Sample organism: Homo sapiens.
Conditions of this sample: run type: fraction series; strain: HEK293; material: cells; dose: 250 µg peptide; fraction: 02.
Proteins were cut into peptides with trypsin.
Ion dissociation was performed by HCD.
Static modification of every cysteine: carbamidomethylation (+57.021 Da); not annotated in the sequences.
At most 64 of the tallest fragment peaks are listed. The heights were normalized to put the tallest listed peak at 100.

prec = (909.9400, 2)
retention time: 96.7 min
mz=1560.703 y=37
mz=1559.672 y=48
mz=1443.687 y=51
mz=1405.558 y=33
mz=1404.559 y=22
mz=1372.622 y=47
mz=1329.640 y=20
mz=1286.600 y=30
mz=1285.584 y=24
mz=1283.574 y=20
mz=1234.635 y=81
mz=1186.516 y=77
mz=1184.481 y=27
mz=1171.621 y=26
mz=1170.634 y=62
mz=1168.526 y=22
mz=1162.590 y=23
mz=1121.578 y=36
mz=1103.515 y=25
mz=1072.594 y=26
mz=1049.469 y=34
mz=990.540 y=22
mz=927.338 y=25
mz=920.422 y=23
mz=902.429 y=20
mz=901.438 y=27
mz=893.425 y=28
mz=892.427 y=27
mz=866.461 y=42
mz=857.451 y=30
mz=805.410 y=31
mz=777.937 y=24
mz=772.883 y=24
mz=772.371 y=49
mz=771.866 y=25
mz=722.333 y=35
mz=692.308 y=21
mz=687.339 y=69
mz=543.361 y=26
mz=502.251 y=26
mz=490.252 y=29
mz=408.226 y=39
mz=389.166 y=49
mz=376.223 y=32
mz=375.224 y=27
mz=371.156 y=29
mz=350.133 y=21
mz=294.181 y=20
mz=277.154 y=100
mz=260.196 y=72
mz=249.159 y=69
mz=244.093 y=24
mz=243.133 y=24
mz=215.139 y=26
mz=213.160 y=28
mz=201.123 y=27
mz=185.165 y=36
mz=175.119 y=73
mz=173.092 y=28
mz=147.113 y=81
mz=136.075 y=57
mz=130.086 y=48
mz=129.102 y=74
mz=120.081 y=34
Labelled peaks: 147.113 is y1 +K, 260.196 is y2 +I, 375.224 is y3 +D, 490.252 is y4 +D, 692.308 is y6 +SD, 920.422 is y8 +DL, 1049.469 is y9 +Q[Deamidated], 1186.516 is y10 +H, 1285.584 is y11 +V, 1372.622 is y12 +S, 722.333 is y13(2+) +A, 771.866 is y14(2+) +V, 277.154 is b2 +IY, 376.223 is b3 +V, 1329.640 is b12, 1559.672 is b14 +DD, 129.102 is y1-18, 130.086 is y1-17, 249.159 is a2, 901.438 is prec-17(2+), 201.123 is internal-LS, 136.075 is Y immonium
Sequence: IYVASVHQ[Deamidated]DLSDDDIK (very high)
Modified residues: deamidation on Q8 | Molecular formula: C79H123N19O30 | Monoisotopic mass: 1817.8683 Da | Mass error: -1.6 ppm | Intensity explained: 42% | Protein: Poly(U)-binding-splicing factor PUF60 (PUF60, Q9UHX1) | Measured neutral mass: 1817.865 Da | Order not shown by the fragments: I1-Y2, D9-L10, S11-D12